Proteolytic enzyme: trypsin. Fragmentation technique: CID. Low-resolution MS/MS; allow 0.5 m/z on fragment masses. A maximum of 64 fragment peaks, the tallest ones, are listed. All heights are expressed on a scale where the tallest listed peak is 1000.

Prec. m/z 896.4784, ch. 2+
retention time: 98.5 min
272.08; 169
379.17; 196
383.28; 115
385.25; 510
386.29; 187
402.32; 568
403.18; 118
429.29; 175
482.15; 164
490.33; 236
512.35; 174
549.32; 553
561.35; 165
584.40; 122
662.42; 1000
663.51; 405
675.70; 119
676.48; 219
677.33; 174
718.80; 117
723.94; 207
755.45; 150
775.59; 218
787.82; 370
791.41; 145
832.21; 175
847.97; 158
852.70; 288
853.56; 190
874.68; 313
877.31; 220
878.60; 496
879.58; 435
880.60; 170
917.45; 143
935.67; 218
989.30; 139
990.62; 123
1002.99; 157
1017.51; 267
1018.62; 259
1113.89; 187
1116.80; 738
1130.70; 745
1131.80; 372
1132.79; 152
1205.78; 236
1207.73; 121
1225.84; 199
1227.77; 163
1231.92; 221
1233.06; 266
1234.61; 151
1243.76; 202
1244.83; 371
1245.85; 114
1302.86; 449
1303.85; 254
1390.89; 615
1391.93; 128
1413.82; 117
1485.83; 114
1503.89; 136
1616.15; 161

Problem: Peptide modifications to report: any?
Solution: Yes; cyclisation to pyroglutamate on the N-terminus.

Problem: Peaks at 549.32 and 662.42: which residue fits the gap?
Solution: That is a gap of 113.10, so it matches leucine or isoleucine (L/I) (residue mass 113.08).

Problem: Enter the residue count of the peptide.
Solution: 15 residues long.

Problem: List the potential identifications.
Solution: [Gln->pyro-Glu]-QHLQADNQVILFLNR
How sure: confident
Runners-up: none found

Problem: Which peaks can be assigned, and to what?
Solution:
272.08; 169 unassigned
379.17; 196 unassigned
383.28; 115 unassigned
385.25; 510 unassigned
386.29; 187 unassigned
402.32; 568 y3
403.18; 118 y3+i
429.29; 175 unassigned
482.15; 164 unassigned
490.33; 236 b4
512.35; 174 unassigned
549.32; 553 y4
561.35; 165 b5
584.40; 122 unassigned
662.42; 1000 y5
663.51; 405 y5+i
675.70; 119 unassigned
676.48; 219 b6
677.33; 174 unassigned
718.80; 117 unassigned
723.94; 207 unassigned
755.45; 150 unassigned
775.59; 218 y6
787.82; 370 unassigned
791.41; 145 unassigned
832.21; 175 unassigned
847.97; 158 unassigned
852.70; 288 unassigned
853.56; 190 unassigned
874.68; 313 y7
877.31; 220 unassigned
878.60; 496 unassigned
879.58; 435 unassigned
880.60; 170 unassigned
917.45; 143 unassigned
935.67; 218 unassigned
989.30; 139 unassigned
990.62; 123 unassigned
1002.99; 157 unassigned
1017.51; 267 b9
1018.62; 259 unassigned
1113.89; 187 unassigned
1116.80; 738 y9
1130.70; 745 b10
1131.80; 372 b10+i
1132.79; 152 unassigned
1205.78; 236 unassigned
1207.73; 121 unassigned
1225.84; 199 b11-H2O
1227.77; 163 unassigned
1231.92; 221 y10
1233.06; 266 unassigned
1234.61; 151 unassigned
1243.76; 202 b11
1244.83; 371 unassigned
1245.85; 114 unassigned
1302.86; 449 y11
1303.85; 254 y11+i
1390.89; 615 b12
1391.93; 128 b12+i
1413.82; 117 y12-NH3
1485.83; 114 b13-H2O
1503.89; 136 b13
1616.15; 161 unassigned

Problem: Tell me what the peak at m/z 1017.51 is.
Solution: The peak at m/z 1017.51 is the ion b9, which here means the first 9 residues (QHLQADNQV), charge 1+.

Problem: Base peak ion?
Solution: The ion y5 accounts for m/z 662.42: the last 5 residues (LFLNR), charge 1+.